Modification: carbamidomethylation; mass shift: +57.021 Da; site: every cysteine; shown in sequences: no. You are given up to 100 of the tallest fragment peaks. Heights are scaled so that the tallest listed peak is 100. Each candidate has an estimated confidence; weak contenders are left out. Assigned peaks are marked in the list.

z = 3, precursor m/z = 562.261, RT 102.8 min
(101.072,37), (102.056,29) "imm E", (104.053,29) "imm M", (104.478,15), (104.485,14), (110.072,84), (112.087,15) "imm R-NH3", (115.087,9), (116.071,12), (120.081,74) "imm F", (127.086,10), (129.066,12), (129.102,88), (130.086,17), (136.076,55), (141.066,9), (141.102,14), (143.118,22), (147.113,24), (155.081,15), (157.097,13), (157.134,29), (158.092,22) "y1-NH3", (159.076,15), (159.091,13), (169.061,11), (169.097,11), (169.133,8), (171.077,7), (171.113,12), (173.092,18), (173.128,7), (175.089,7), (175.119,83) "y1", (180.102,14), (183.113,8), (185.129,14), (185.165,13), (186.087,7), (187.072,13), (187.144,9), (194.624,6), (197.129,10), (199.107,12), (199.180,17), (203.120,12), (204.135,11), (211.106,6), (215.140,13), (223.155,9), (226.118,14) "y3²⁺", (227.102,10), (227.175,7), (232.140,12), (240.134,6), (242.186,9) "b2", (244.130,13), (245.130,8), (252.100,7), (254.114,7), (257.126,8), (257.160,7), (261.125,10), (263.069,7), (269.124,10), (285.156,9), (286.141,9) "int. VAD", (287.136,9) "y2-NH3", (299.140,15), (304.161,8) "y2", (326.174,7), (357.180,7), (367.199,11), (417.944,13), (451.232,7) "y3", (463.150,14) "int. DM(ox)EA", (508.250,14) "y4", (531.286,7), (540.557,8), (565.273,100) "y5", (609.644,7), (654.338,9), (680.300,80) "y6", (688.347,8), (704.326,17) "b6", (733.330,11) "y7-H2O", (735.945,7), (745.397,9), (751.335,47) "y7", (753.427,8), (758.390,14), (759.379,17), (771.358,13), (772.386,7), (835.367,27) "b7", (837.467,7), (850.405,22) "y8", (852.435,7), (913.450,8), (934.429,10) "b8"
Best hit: LKDM(ox)EAMVADGGFER (95%)
Mods: oxidation on M4; Theoretical neutral mass: 1683.7596 Da; Explained intensity: 38%; Bonds covered: 10 of 14; From protein: Small ribosomal subunit protein uS2 (rpsB, Q7WJ94); Protein positions: 112-126; Taxon: Bordetella bronchiseptica; Neutral mass: 1683.761 Da

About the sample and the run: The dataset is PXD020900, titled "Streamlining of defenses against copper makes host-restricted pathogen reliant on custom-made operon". Derived from Bordetella bronchiseptica. Experimental condition: material: cells; medium: Stainer-Scholte medium. The digestion used trypsin. Data acquired on Q Exactive.